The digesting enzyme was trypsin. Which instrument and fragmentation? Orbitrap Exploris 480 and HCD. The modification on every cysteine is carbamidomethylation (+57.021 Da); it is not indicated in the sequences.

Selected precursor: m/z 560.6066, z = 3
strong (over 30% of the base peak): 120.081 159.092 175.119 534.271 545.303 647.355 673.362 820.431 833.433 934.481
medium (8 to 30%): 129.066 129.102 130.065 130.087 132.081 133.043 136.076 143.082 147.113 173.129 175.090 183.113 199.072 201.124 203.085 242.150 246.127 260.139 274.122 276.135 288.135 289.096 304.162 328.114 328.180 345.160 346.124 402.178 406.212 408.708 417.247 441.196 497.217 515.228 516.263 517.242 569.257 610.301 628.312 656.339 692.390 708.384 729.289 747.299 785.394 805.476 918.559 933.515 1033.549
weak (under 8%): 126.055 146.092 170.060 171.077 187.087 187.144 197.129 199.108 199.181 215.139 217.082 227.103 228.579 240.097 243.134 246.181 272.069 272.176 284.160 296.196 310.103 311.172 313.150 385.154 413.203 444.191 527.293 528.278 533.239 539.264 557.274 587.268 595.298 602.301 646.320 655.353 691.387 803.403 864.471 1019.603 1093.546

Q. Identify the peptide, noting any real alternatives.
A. {"ESELQCLFQQIER": "99%"}

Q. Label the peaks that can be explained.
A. 175.119 y1, 304.162 y2, 417.247 y3, 545.303 y4, 673.362 y5, 820.431 y6, 933.515 y7, 1093.546 y8, 217.082 b2, 346.124 b3, 587.268 b5, 747.299 b6, 527.293 y4-H2O, 528.278 y4-NH3, 655.353 y5-H2O, 656.339 y5-NH3, 328.180 y5-H2O²⁺, 803.403 y6-NH3, 602.301 y9-H2O²⁺, 199.072 b2-H2O, 328.114 b3-H2O, 441.196 b4-H2O, 569.257 b5-H2O, 729.289 b6-H2O, 402.178 int. LQC, 120.081 imm F, 133.043 imm C(cam)
Likely interfering peptide: MAAASTLVTWLQCVK (3+, m/z 560.29): 147.113 y1, 203.085 b2, 246.181 y2, 274.122 b3, 345.160 b4, 406.212 y3, 533.239 b6, 534.271 y4, 646.320 b7, 647.355 y5, 833.433 y6, 934.481 y7, 1033.549 y8